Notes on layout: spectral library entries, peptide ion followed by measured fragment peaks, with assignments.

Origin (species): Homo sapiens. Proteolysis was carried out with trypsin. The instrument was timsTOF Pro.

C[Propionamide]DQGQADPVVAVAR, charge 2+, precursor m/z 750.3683
290.082 98 b2
297.120 83
411.244 119
416.264 297 y4
418.142 220 b3
475.161 114 b4
492.190 95
500.210 125
515.331 133 y5
519.174 250
596.825 78 y12-H2O²⁺
597.345 88
603.220 109 b5
604.220 117
606.330 91
611.363 86
657.235 79 b6-NH3
674.256 90 b6
699.326 85
708.416 240
711.452 999 y7
741.334 112
741.847 179
742.352 227
742.850 278
743.341 116
752.385 153
765.434 188
774.255 160
789.285 185 b7
826.479 505 y8
852.467 464
863.413 139
865.440 149
897.512 629 y9
981.516 76
1025.571 238 y10
1065.569 94 y11-NH3
1082.594 395 y11
1175.562 78
Estimated probability: 99%

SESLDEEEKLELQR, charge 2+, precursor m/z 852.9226
303.175 112 y2
399.186 97 b4-H2O
532.212 97
533.227 117
545.301 614 y4
633.266 163
645.315 134
654.288 88
658.395 388 y5
659.388 157
675.269 110
701.362 176 y11²⁺
701.865 222 y11²⁺ isotope
736.371 129 y12-NH3²⁺
744.884 460 y12²⁺
745.375 429
747.048 92
774.350 97
786.484 303 y6
787.475 121
809.413 118 y13²⁺
835.909 136
839.400 288
839.898 375
843.915 184 prec-H2O²⁺
844.394 100 prec-NH3²⁺
844.906 165
845.358 177
845.400 999
855.386 529
910.374 130
915.519 273 y7
916.509 156
1022.449 128
1033.452 121
1044.566 311 y8
1160.530 132 b10
1173.602 331 y9
1288.633 335 y10
1289.578 93 b11
Estimated probability: 99%

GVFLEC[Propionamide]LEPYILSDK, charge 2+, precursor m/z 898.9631
304.165 287 b3
330.166 488
340.187 508 int(LEP)
411.219 194
425.277 271
435.196 205
443.252 691
453.275 269
462.256 385 y4
542.323 390
568.309 189
591.328 322
652.258 322
657.342 280
663.354 683
683.825 220
727.451 401
744.379 235
754.396 348
824.965 303
825.447 601
833.427 279 b7
835.454 999 y7
930.472 260
944.510 229
954.467 579
964.495 432 y8
1054.539 189
1057.594 205
1077.581 217 y9
1081.478 189
1099.637 278
1131.472 195
1140.563 309
1251.622 317 y10
1252.630 328 y10 isotope
1255.598 446
1264.598 231
1343.574 386
1380.664 250 y11
Estimated probability: 99%

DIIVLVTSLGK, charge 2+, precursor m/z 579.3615
201.059 65
201.125 87 a2
229.123 73 b2
282.143 84
314.209 66 a3
318.226 66
342.203 396 b3
343.199 63
359.197 74
396.227 100
401.242 250 int(LVTS)
413.271 70
441.266 74 b4
454.258 69
457.685 69
472.324 88
480.731 70
498.749 74
505.300 471 y5
542.320 70
554.353 66 b5
558.346 102
568.345 79
577.370 67
586.360 63 y6-H2O
589.348 110
595.378 89
596.375 90
604.363 466 y6
636.387 69
694.288 82
717.451 999 y7
731.419 97
816.495 82
816.521 933 y8
838.410 78
929.602 798 y9
930.594 76
932.616 92
955.514 78
Estimated probability: 99%

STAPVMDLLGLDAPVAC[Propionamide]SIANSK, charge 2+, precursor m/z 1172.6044
361.255 254
456.253 329 b5
462.295 232
532.317 247 y5
587.280 228 b6
619.341 493 y6
667.313 280
669.369 319
702.312 383 b7
715.345 254
793.390 537 y7
815.395 585 b8
816.386 230
864.417 999 y8
866.434 271
887.456 311
910.477 268 b9-H2O
928.481 426 b9
967.494 354 b10-H2O
985.507 453 b10
1023.507 276
1032.528 288
1043.038 815 y20²⁺
1050.527 264
1060.543 661 y10
1078.557 252 y21²⁺
1080.578 434 b11-H2O
1098.580 673 b11
1131.567 266
1131.586 266 y11
1164.592 311
1166.081 314
1175.058 467
1213.625 421 b12
1246.602 391 y12
1247.613 561 y12 isotope
1284.647 300 b13
1285.648 371 b13 isotope
1416.716 228 y14
1417.721 803
Estimated probability: 99%